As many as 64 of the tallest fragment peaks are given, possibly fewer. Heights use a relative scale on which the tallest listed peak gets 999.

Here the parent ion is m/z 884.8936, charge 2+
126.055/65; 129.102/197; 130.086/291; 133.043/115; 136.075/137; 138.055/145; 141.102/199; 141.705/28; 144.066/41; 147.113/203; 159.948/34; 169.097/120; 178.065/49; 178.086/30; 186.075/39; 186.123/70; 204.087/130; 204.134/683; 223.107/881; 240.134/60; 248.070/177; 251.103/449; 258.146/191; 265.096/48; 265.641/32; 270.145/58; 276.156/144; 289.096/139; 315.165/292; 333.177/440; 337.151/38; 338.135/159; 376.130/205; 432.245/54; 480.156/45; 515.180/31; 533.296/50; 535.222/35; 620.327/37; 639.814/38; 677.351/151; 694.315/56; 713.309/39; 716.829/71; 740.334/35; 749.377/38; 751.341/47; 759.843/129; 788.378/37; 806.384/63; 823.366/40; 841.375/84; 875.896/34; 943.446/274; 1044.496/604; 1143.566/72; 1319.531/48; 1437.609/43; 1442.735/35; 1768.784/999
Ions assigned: 147.113 y1 +K | 333.177 y2 +E[Carbamidomethyl] | 432.245 y3 +V | 533.296 y4 +T | 620.327 y5 +S | 677.351 y6 +G | 806.384 y7 +E | 943.446 y8 +H | 1044.496 y9 +T | 1143.566 y10 +V | 759.843 y13^2+ +SC[Carbamidomethyl]Q | 841.375 y14^2+ +Y | 251.103 b2 +SY | 338.135 b3 +S | 129.102 y1-H2O | 130.086 y1-NH3 | 315.165 y2-H2O | 788.378 y7-H2O | 751.341 y13-NH3^2+ | 480.156 b4-H2O | 1319.531 b12-H2O | 223.107 a2 | 875.896 prec-H2O^2+ | 1768.784 prec | 248.070 internal SC[Carbamidomethyl] | 289.096 internal C[Carbamidomethyl]Q | 376.130 internal SC[Carbamidomethyl]Q | 133.043 imm C(cam) | 136.075 imm Y
Proposed sequence: SYSC[Carbamidomethyl]QVTHEGSTVE[Carbamidomethyl]K (favoured)
Observed mass: 1767.773 Da

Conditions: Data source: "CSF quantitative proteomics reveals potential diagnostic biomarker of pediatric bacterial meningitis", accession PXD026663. Sampled organism(s): Homo sapiens. CSF 50 ul, RapigestSF denaturation, DTT reduction, IAM alkylation, overnight trypsin digestion, desalting; nanoLC (EASY-nLC 1000) Q Exactive Plus, 120 min gradient, DDA HCD. Proteins were cut into peptides with trypsin. Where isotope peaks gave a fragment's charge, it was converted to its singly charged m/z.